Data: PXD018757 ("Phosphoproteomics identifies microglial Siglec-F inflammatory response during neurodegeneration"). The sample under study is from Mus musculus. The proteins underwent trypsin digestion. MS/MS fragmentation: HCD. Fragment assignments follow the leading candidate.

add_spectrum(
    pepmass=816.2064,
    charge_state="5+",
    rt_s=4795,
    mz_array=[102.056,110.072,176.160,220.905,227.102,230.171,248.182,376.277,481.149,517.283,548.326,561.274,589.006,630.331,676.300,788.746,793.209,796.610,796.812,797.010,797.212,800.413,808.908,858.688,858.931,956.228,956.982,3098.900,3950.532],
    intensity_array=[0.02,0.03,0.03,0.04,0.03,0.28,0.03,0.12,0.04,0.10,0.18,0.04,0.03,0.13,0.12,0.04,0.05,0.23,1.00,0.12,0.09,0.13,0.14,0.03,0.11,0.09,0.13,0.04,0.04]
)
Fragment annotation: 102.056 imm. E, 230.171 cleaved tag, 376.277 y1, 517.283 b5²⁺, 548.326 y3, 561.274 b3, 589.006 y9³⁺, 630.331 b7²⁺, 676.300 b4, 796.610 precursor-H3PO4⁵⁺, 796.812 precursor-H3PO4⁵⁺ M+1, 797.010 precursor-H3PO4⁵⁺ M+2, 797.212 precursor-H3PO4⁵⁺ M+3, 808.908 b10²⁺
Candidates:
1) [TMT6plex]-ESDDK[TMT6plex]PEIEDVGS[Phospho]DEEEEEK[TMT6plex]K[TMT6plex]DGDK[TMT6plex]: probable, 90%
Modifications: a TMT 6/10/11-plex tag on the N-terminus, a TMT 6/10/11-plex tag on K5, phosphorylation on S13, a TMT 6/10/11-plex tag on K20, a TMT 6/10/11-plex tag on K21 and a TMT 6/10/11-plex tag on K25 | Chemical formula: C154[13C]20H280N34[15N]5O69P | Calculated mass: 4075.9860 Da | Precursor mass error: +2.3 ppm | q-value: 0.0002 | Protein: Heat shock protein HSP 90-alpha (Hsp90aa1, P07901) | Location: 251-275 | Protein's organism: Mus musculus | Neutral mass: 4075.996 Da | Stretches of unproven order: E1-D3, P6-E7, I8-D10, V11-E16, E17-D22, G23-D24